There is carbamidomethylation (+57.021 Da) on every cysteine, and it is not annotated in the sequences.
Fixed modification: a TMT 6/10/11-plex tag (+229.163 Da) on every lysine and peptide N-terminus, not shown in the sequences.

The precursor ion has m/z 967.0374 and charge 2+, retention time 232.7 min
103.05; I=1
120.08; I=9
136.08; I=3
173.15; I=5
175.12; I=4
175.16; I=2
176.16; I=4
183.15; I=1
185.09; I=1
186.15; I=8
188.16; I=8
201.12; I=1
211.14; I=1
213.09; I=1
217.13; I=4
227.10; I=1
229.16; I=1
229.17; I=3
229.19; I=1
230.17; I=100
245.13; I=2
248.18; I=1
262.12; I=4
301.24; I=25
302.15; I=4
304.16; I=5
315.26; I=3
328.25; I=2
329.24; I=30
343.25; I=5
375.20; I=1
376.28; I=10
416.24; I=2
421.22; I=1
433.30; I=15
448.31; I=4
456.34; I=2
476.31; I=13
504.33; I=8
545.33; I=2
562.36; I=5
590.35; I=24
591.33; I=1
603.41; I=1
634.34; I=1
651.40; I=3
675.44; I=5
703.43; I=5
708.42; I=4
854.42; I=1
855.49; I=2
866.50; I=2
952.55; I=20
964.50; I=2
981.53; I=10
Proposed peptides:
1. VFNLYDPFGFAGK (prob. 99%)
Precursor mass error: +2.7 ppm
Matched intensity: 82%
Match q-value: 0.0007
Neutral mass: 1932.060 Da
Order not shown by the fragments: none
Peak assignments: 376.28 -> y1 +K, 433.30 -> y2 +G, 504.33 -> y3 +A, 651.40 -> y4 +F, 708.42 -> y5 +G, 855.49 -> y6 +F, 952.55 -> y7 +P, 329.24 -> b1 +V, 476.31 -> b2 +F, 590.35 -> b3 +N, 703.43 -> b4 +L, 866.50 -> b5 +Y, 981.53 -> b6 +D, 964.50 -> b6-17, 301.24 -> a1, 448.31 -> a2, 562.36 -> a3, 675.44 -> a4, 185.09 -> internal-DP-28, 213.09 -> internal-DP, 217.13 -> internal-PF-28, 245.13 -> internal-PF, 262.12 -> internal-FN, 302.15 -> internal-PFG, 375.20 -> internal-FNL, 120.08 -> imm F, 136.08 -> imm Y, 230.17 -> cleaved tag

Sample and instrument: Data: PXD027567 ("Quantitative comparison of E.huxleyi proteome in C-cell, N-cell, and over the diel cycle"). The sample was taken from Emiliania huxleyi. Digestion: trypsin. Instrument used: Q Exactive HF. Fragmentation used: HCD.